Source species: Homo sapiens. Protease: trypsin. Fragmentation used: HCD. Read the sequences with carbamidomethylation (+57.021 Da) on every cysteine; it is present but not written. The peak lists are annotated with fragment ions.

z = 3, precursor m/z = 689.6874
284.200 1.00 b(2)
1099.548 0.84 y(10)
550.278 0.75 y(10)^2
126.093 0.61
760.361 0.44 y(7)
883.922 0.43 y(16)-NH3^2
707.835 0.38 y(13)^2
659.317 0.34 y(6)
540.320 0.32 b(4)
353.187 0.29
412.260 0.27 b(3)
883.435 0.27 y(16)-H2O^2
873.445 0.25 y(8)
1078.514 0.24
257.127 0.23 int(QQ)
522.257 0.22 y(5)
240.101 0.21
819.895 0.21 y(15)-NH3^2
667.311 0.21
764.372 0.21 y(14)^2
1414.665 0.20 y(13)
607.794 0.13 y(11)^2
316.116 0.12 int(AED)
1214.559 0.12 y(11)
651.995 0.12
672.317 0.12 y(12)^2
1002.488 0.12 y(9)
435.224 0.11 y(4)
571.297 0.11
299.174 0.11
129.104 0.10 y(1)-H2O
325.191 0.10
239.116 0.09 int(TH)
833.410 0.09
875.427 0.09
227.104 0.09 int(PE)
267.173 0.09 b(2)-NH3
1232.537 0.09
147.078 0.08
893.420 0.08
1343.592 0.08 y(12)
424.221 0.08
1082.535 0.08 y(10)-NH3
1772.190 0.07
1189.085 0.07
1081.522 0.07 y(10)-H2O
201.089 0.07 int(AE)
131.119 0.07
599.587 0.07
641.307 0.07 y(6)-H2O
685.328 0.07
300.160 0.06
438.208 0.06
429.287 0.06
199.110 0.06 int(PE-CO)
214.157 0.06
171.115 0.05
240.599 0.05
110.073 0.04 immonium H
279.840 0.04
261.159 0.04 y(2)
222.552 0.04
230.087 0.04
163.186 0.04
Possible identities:
- (+42.01)-LKQQIAEDPELTHSSSNK (prob. 0.98)
Formula: C87H143N25O33 | Monoisotopic mass: 2066.0280 Da | Precursor mass error: +6.0 ppm | Bonds covered: 14 of 17 | Residues whose order the peaks leave open: L1-K2, N17-K18